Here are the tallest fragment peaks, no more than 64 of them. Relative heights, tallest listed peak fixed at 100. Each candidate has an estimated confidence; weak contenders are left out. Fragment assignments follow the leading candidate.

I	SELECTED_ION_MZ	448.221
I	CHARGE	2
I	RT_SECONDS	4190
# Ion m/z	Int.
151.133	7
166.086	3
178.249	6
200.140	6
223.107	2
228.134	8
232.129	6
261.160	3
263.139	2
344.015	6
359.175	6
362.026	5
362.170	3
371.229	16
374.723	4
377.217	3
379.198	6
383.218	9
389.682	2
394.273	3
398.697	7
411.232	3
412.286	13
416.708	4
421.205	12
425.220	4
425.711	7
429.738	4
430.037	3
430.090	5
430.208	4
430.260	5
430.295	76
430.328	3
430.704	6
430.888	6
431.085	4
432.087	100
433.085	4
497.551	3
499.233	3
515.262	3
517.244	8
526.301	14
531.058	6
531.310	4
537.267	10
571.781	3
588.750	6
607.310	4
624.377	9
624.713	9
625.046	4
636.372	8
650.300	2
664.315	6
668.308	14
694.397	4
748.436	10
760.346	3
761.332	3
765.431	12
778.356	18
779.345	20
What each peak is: 200.140 -> a2 | 228.134 -> b2 | 232.129 -> y2 | 359.175 -> b3 | 362.170 -> y3-NH3 | 379.198 -> y3 | 499.233 -> b5-H2O | 517.244 -> b5 | 537.267 -> y5 | 650.300 -> y6-H2O | 664.315 -> b6 | 668.308 -> y6 | 760.346 -> b7-H2O | 761.332 -> b7-NH3 | 778.356 -> b7
Leading candidate: NLMGTFNV
Match confidence: secure
Modified residues: none | Theoretical neutral mass: 894.4269 Da | Share of listed intensity explained: 18% | Bonds covered: 5 of 7 | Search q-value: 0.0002 | Taxon: Homo sapiens | Observed mass: 894.427 Da

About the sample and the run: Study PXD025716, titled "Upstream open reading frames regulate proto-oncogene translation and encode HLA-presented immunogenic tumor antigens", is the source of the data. Derived from Homo sapiens. Sample conditions: material: CD34-enriched hematopoietic progenitor cells from mobilized blood; clinical group: benign (no hematological malignancy); extract: HLA class I peptides (W6/32 immunoaffinity); method: nano-LC-MS/MS, Orbitrap Fusion Lumos, CID, positive. The workflow contained no protease digestion step. The experiment used CID for fragmentation.